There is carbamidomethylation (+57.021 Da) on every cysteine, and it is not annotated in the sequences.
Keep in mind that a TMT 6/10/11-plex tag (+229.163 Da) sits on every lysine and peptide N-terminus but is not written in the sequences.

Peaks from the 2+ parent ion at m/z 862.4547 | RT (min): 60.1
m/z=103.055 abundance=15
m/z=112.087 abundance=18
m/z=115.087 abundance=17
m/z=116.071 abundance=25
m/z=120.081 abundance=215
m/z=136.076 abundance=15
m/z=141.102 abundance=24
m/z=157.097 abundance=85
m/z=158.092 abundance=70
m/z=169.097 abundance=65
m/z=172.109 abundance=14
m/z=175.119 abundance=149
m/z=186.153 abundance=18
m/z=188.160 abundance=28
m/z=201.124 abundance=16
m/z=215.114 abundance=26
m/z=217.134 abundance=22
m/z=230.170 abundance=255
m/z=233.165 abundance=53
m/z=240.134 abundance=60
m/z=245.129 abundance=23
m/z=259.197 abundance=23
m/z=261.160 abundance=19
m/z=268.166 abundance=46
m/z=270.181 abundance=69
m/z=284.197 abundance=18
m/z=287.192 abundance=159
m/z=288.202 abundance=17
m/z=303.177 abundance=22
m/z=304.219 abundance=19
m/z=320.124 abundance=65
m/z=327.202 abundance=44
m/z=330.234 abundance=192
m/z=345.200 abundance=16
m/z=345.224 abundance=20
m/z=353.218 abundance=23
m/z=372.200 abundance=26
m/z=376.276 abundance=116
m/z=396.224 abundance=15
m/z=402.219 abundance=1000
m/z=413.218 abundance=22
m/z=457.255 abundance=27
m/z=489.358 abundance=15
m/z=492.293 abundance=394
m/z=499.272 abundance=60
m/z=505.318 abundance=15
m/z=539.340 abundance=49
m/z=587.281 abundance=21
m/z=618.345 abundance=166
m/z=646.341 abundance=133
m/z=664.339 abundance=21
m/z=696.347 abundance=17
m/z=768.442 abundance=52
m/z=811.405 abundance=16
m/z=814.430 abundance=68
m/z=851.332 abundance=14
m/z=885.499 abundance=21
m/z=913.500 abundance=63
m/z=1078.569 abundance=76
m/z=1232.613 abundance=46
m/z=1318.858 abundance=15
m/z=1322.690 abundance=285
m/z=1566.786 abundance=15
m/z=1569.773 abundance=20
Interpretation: GDPFPAVFGDFLGR [99%]
Modified residues: only the fixed ones
Theoretical neutral mass: 1722.8932 Da
Precursor error: +0.9 ppm
Matched intensity: 77%
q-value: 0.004
Measured neutral mass: 1722.895 Da
Termini: one end was not made by the enzyme
Residues the ladder does not order: P5-A6, G9-D10, L12-G13
Fragment annotation:
175.119,y1
345.224,y3
492.293,y4
664.339,y6
811.405,y7
1078.569,y10
1322.690,y12
287.192,b1
402.219,b2
499.272,b3
646.341,b4
814.430,b6
913.500,b7
1232.613,b10
158.092,y1-NH3
215.114,y2-NH3
259.197,a1
618.345,a4
885.499,a7
141.102,internal-PA-CO
169.097,internal-PA
217.134,internal-PF-CO
233.165,internal-FL-CO
245.129,internal-PF
261.160,internal-FL
268.166,internal-PAV
320.124,internal-FGD
413.218,internal-PFPA
587.281,internal-PAVFGD
112.087,imm. R-NH3
120.081,imm. F
230.170,cleaved tag

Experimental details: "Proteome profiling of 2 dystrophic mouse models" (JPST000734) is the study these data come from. Sample species: Mus musculus. Sample conditions: strain: C57BL/6 background; material: tibialis anterior muscle; health: mixed: healthy and Duchenne muscular dystrophy models; time: 80 weeks of age; multiplexed genotypes: wild type, mdx, mdx52 (3 mice each); fraction: IEF fraction 19. Protease: trypsin. The instrument in this experiment was Q Exactive; ions were fragmented by HCD.